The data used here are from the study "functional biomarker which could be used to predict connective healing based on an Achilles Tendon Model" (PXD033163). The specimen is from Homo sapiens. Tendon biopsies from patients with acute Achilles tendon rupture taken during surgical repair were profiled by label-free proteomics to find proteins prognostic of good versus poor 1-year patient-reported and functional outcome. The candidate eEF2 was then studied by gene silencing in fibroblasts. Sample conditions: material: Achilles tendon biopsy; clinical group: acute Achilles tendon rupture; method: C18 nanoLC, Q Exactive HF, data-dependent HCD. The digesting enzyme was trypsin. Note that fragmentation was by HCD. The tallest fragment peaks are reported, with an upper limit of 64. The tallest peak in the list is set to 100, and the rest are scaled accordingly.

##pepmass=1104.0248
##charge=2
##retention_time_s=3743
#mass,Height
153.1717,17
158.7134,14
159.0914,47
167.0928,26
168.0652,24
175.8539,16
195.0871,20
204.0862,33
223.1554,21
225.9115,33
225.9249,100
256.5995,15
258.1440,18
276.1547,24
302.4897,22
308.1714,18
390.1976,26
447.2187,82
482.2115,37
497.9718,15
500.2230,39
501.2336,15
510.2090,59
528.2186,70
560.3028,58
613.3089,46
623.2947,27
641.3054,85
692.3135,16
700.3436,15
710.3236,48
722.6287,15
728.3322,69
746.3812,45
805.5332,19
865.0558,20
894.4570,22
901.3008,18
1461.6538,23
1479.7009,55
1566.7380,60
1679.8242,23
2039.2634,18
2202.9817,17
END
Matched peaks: 159.0914 W immonium, 167.0928 int GH-CO, 195.0871 int GH, 258.1440 y2-H2O+, 276.1547 y2+, 308.1714 int GHL, 390.1976 y3+, 447.2187 y4+, 500.2230 a5+, 510.2090 b5-H2O+, 528.2186 b5+, 560.3028 y5+, 613.3089 a6+, 623.2947 b6-H2O+, 641.3054 b6+, 700.3436 a7+, 710.3236 b7-H2O+, 728.3322 b7+, 746.3812 y6+, 1461.6538 b14+, 1479.7009 y13+, 1566.7380 y14+, 1679.8242 y15+
Hits:
  EGFGHLSPTGTTEFWLGNEK (high)
Chemical formula: C100H143N25O32
Monoisotopic mass: 2206.0331 Da
Error: +0.9 ppm
Explained intensity: 66%
Cleavages seen: 8 of 19
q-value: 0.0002
From protein: Fibrinogen gamma chain (FGG, P02679)
Taxon: Homo sapiens
Residues the ladder does not order: E1-H5, P8-F14, E19-K20